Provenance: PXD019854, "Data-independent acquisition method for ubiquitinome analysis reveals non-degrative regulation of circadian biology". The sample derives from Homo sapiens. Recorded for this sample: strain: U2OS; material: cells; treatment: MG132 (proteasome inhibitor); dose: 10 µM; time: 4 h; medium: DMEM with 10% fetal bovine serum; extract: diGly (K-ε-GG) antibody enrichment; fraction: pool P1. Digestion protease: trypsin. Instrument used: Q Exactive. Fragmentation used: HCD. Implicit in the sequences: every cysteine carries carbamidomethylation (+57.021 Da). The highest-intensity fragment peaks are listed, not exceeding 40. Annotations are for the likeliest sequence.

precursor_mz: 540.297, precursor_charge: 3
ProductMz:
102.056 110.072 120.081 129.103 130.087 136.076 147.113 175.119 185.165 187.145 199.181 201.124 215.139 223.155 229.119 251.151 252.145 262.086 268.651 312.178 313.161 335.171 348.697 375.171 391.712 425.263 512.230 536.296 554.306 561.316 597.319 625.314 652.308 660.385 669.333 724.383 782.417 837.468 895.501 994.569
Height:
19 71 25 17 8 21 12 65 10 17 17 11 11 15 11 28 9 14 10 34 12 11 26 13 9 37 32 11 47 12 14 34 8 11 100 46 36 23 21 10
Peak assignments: 669.33 y5, 110.07 H immonium, 175.12 y1, 554.31 y4, 724.38 b6, 425.26 y3, 782.42 y6, 625.31 b5, 312.18 y2, 512.23 b4, 251.15 internal-LH, 837.47 b7, 895.50 y7, 102.06 E immonium, 223.16 internal-LH-CO, 262.09 b2, 597.32 a5, 375.17 b3, 561.32 b5-CH4SO, 313.16 b5++, 201.12 internal-ID-CO, 335.17 y5++, 536.30 y4-H2O, 229.12 internal-ID, 660.39 b6-CH4SO, 268.65 y4-H2O++, 994.57 y8, 391.71 y6++, 652.31 y5-NH3
Candidates, best first:
* M[+15.9949]NLHLVLIDELHR	very high, 99%
Modified residues: oxidation on M1 | Chemical formula: C71H119N21O20S | Species: Homo sapiens